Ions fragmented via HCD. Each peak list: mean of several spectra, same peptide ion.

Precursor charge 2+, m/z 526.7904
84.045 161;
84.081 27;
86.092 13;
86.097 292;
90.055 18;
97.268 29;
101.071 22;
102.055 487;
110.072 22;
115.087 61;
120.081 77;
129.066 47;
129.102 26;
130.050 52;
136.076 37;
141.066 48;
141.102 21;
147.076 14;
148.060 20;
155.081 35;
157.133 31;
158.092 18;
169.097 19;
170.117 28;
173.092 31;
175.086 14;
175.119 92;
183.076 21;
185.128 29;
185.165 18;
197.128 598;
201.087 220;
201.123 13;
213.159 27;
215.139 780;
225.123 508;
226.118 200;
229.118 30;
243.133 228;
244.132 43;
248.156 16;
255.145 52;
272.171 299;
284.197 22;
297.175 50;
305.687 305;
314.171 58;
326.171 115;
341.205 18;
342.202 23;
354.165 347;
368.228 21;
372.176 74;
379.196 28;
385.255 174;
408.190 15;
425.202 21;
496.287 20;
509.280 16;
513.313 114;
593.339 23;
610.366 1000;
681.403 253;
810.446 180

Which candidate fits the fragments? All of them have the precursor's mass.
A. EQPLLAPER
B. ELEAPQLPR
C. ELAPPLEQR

Candidate B. b and y ions matched to peaks: 1 for A, 11 for B and 4 for C.

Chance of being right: 99%
Interpreted peaks: 84.045 is imm(E-H2O) | 86.097 is imm(L/I) | 101.071 is imm(Q) | 102.055 is a1 | 141.102 is int. AP-CO | 158.092 is y1-NH3 | 169.097 is int. AP | 173.092 is int. EA-CO | 175.119 is y1 | 183.076 is int. EA-H2O | 201.087 is int. EA | 215.139 is a2 | 225.123 is b2-H2O | 226.118 is int. PQ | 243.133 is b2 | 244.132 is b2 isotope | 255.145 is y2-NH3 | 272.171 is y2 | 297.175 is y5-NH3++ | 305.687 is y5++ | 314.171 is int. LEA | 341.205 is y6++ | 354.165 is b3-H2O | 368.228 is y3-NH3 | 372.176 is b3 | 385.255 is y3 | 425.202 is b4-H2O | 496.287 is y4-NH3 | 513.313 is y4 | 593.339 is y5-NH3 | 610.366 is y5 | 681.403 is y6 | 810.446 is y7